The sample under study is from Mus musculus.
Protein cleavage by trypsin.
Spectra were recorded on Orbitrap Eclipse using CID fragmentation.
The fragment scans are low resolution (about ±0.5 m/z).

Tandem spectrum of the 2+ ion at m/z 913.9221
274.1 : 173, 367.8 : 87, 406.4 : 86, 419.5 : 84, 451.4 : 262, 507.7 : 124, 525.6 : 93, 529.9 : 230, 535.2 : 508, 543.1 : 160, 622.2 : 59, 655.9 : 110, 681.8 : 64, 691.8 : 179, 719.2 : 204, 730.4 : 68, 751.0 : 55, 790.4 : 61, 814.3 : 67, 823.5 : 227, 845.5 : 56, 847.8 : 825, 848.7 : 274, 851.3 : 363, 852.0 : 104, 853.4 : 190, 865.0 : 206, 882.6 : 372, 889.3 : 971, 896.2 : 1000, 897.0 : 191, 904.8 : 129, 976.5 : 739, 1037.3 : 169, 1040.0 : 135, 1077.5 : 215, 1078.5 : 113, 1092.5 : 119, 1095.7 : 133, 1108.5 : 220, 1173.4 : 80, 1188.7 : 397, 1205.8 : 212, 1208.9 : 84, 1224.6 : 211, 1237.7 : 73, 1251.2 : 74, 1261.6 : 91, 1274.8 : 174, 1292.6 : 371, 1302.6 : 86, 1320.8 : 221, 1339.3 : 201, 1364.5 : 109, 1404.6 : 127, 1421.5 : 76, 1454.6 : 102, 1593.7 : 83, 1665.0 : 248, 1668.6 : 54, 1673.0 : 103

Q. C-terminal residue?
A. Asparagine (N).

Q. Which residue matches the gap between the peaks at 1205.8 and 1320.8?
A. Difference 115.0, in line with aspartate (D) (residue mass 115.0).

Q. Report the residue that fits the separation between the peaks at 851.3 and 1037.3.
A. Difference 186.0, in line with tryptophan (W) (residue mass 186.1).

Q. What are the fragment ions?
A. 976.5 b6, 535.2 b2, 1292.6 y12, 851.3 y8, 1320.8 b9, 1108.5 y10, 1077.5 b7, 1205.8 b8, 719.2 b4, 1037.3 y9, 904.8 precursor-H2O++, 1404.6 b10-NH3 or y13-NH3, 1078.5 b7 13C, 1302.6 b9-H2O, 406.4 b1, 1593.7 b12, 790.4 b5, 622.2 y6

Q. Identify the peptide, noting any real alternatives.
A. [TMTpro]-TEPSAWTQDTGDTN, probability 99%

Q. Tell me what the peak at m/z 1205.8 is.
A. The peak at m/z 1205.8 belongs to b8, i.e. the first 8 residues (TEPSAWTQ), charge 1+.

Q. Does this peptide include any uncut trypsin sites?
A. Missed cleavages: none.

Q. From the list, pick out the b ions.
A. b1, b2, b4, b5, b6, b7, b8, b9 and b12.